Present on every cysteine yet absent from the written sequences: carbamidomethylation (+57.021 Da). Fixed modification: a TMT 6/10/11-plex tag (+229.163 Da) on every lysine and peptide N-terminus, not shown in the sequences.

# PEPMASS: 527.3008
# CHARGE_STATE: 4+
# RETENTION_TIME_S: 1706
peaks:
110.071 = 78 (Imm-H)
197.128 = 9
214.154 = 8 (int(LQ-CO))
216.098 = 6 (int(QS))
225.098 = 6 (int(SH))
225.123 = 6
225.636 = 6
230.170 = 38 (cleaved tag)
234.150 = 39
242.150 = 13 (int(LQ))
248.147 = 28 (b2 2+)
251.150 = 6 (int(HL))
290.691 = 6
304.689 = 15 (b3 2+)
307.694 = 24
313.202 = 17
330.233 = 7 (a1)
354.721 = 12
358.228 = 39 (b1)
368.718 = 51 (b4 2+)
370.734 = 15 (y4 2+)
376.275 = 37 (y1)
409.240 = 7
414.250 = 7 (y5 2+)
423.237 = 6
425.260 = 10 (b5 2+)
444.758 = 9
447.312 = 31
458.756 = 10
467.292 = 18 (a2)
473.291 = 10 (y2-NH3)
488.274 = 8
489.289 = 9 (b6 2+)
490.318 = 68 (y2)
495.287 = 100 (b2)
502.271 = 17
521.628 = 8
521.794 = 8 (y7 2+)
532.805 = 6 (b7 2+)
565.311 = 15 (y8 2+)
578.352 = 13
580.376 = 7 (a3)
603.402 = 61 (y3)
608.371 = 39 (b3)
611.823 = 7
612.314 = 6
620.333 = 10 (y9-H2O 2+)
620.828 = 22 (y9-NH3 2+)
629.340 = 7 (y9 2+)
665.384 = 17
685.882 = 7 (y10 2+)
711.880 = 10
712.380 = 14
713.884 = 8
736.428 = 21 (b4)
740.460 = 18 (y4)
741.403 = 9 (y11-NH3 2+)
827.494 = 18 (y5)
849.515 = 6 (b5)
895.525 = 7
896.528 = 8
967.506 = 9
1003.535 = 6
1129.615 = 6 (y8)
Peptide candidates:
* QHLQIQSSQSHLNK | firm
Calculated monoisotopic mass: 2105.1747 Da; Precursor mass error: -0.3 ppm; Explained intensity: 72%; Bond coverage: 12 of 13; Protein: Glycine N-acyltransferase (Glyat, Q91XE0); Location: 100-113; Species: Mus musculus; Neutral mass: 2105.174 Da
Probably mixed in: RLDSGSASMAK (3+, m/z 527.63): y2 447.312, y3 578.352, y4 665.384, y8 967.506, b8 1003.535

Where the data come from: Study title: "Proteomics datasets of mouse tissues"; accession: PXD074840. The sample under study is from Mus musculus. Sample conditions: strain: C57BL/6N; sex: male and female mixed in TMT set. Proteins were digested with trypsin. Mass spectrometer: Orbitrap Exploris 240. Fragmentation method: HCD.